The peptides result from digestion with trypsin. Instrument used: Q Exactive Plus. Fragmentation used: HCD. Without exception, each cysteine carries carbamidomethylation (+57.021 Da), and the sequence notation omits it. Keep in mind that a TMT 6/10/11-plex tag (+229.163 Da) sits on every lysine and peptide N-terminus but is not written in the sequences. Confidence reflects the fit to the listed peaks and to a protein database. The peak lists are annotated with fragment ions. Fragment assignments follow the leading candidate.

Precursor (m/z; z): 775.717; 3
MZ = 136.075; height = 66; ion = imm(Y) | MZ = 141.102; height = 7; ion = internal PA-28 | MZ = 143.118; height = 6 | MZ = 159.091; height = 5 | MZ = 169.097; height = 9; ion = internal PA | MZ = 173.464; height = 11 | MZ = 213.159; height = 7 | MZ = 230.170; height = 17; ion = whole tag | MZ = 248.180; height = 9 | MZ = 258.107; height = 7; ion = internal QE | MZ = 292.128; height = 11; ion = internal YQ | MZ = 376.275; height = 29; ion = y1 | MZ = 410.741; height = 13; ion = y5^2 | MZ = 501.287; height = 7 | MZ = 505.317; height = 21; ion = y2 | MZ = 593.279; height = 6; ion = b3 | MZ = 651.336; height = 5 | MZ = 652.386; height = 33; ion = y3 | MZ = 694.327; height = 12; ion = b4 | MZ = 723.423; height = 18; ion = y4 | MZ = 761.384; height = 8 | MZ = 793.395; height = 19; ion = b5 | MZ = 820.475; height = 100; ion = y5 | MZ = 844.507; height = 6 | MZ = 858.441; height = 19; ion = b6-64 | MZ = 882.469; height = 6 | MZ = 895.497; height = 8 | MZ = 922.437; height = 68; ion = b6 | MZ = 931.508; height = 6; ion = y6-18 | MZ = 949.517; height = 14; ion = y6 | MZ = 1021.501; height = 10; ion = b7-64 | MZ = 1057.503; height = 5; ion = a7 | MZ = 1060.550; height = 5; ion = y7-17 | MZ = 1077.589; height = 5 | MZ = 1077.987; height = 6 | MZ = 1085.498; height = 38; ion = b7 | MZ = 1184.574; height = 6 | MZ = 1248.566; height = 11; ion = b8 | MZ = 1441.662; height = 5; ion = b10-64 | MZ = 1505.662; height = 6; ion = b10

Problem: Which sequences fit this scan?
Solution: M[+15.9949]TDTVEYYQEPAFEK (very strong)

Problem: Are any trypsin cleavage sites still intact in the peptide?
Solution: Count: 0.

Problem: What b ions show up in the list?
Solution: b3, b4, b5, b6, b7, b8 and b10.

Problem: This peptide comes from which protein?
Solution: Mitochondrial import inner membrane translocase subunit TIM50 (CTHT_0074700, G0SI68, Chaetomium thermophilum), residues 207 to 221.